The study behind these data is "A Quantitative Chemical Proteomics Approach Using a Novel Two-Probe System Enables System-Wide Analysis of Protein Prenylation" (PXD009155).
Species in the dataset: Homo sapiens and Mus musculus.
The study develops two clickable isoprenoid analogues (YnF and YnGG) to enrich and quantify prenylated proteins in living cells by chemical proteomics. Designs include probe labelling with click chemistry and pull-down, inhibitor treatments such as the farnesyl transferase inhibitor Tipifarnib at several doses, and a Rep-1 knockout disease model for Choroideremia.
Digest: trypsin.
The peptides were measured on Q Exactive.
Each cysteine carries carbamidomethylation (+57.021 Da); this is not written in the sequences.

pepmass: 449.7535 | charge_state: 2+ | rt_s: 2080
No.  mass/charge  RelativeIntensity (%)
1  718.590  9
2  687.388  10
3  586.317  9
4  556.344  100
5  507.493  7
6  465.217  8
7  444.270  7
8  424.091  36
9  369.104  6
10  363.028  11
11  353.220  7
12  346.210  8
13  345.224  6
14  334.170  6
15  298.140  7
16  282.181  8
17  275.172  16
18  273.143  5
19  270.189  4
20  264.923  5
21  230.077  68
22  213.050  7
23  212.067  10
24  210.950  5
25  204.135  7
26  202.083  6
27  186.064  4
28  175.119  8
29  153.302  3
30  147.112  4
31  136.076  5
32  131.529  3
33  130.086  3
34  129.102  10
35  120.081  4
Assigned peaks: 147.112 y1 +K | 204.135 y2 +G | 275.172 y3 +A | 346.210 y4 +A | 556.344 y6 +PL | 230.077 b2 +DN | 129.102 y1-H2O | 130.086 y1-NH3 | 212.067 b2-H2O | 213.050 b2-NH3 | 202.083 a2 | 282.181 int. PLA | 353.220 int. PLAA
Sequence: DNIPLAAGK
Est. probability: 99%
Modifications: none; Formula: C39H67N11O13; Theoretical neutral mass: 897.4920 Da; Mass error: +0.5 ppm; Intensity explained: 60%; Cleavages seen: 6 of 8; Order taken from the database: D1-N2, P4-L5